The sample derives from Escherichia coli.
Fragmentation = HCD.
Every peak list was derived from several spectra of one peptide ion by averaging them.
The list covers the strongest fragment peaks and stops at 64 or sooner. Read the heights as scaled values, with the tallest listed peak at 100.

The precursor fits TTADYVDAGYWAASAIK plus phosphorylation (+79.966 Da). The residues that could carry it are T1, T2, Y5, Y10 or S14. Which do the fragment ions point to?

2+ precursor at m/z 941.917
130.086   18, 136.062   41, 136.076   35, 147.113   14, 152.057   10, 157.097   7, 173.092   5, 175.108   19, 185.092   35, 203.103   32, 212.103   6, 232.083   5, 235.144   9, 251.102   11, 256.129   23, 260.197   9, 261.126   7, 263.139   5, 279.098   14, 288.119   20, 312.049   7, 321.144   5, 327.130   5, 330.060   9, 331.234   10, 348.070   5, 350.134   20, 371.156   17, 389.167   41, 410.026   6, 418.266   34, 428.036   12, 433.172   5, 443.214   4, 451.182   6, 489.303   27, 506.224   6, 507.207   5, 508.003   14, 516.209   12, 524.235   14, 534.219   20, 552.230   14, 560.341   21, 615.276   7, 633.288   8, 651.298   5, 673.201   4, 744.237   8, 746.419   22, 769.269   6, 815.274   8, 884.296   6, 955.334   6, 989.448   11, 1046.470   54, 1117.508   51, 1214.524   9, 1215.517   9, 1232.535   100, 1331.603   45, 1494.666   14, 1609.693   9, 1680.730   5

Y10 carries the modification: TTADYVDAGY(ph)WAASAIK. The observation of y(4) at 418.266, y(5) at 489.303 and y(7) at 746.419 is consistent with Y10 and inconsistent with S14. The assignment to Y10 agrees with y(9) at 1046.470, y(10) at 1117.508 and y(11) at 1232.535, while the assignment to Y5 does not. Putting the modification on Y10 matches y(9) at 1046.470, y(10) at 1117.508 and y(11) at 1232.535; putting it on T2 does not.

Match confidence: 0.99
Ions assigned: 130.086: y(1)-NH3 | 136.076: immonium Y | 147.113: y(1) | 173.092: internal-TA | 175.108: a(2) | 185.092: b(2)-H2O | 203.103: b(2) | 235.144: internal-YV-CO | 251.102: internal-DY-CO | 256.129: b(3)-H2O | 260.197: y(2) | 263.139: internal-YV | 279.098: internal-DY | 288.119: internal-TAD | 331.234: y(3) | 350.134: internal-ADY | 371.156: b(4)-H2O | 389.167: b(4) | 418.266: y(4) | 451.182: internal-TADY | 489.303: y(5) | 524.235: a(5) | 534.219: b(5)-H2O | 552.230: b(5) | 560.341: y(6) | 633.288: b(6)-H2O | 651.298: b(6) | 746.419: y(7) | 989.448: y(8) | 1046.470: y(9) | 1117.508: y(10) | 1214.524: y(11)-H2O | 1215.517: y(11)-NH3 | 1232.535: y(11) | 1331.603: y(12) | 1494.666: y(13) | 1609.693: y(14) | 1680.730: y(15)